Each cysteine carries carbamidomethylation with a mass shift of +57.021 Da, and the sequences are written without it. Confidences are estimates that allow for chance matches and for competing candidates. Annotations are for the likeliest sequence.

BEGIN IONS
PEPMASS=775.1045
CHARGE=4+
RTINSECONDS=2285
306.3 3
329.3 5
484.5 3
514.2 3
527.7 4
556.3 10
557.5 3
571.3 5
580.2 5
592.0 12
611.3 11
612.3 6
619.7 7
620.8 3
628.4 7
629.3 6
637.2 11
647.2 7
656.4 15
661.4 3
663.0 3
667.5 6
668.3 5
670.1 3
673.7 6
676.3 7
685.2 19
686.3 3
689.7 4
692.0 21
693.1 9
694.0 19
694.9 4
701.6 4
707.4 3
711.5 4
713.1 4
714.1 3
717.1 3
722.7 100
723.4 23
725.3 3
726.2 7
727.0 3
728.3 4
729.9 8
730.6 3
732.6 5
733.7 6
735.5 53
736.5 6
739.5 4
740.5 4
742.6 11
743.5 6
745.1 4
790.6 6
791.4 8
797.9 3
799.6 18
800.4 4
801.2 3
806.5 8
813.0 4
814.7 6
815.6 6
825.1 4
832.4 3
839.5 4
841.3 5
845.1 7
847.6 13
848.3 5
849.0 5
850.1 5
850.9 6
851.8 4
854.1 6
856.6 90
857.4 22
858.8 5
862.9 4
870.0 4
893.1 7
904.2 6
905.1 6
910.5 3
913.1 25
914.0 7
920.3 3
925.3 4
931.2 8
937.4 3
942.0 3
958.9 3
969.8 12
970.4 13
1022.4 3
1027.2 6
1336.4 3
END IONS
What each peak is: y3 (329.3) | y11²⁺ (556.3) | y12²⁺ (592.0) | y6 (611.3) | b14²⁺ (637.2) | y13²⁺ (656.4) | y20³⁺ (685.2) | y14²⁺ (692.0) | b15²⁺ (694.0) | y21³⁺ (723.4) | y7 (725.3) | y15²⁺ (735.5) | y16²⁺ (799.6) | y17-H2O²⁺ (847.6) | y17²⁺ (856.6) | y18²⁺ (913.1) | b11 (931.2) | y19²⁺ (970.4)
Peptide call: AGGSN[Deamidated]GSNNGNNNNLNQSAEAGSIENPGKPGR - likely, 65%; else AGGSNGSNN[Deamidated]GNNNNLNQSAEAGSIENPGKPGR - unlikely, 15%; else AGGSNGSN[Deamidated]NGNNNNLNQSAEAGSIENPGKPGR - unlikely, 10%
The doubt is over which residue is modified.
Source protein: Interference hedgehog (ihog, Q9VM64)
Location: 830-861
Taxon: Drosophila melanogaster
Precursor neutral mass: 3096.389 Da

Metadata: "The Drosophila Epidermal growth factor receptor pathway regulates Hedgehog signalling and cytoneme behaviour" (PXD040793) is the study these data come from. The sample was sourced from Drosophila melanogaster. The proteins had been digested by trypsin. Instrument: LTQ Orbitrap Velos (fragmentation by CID). Fragments were measured at unit resolution, so match them within 0.5 m/z.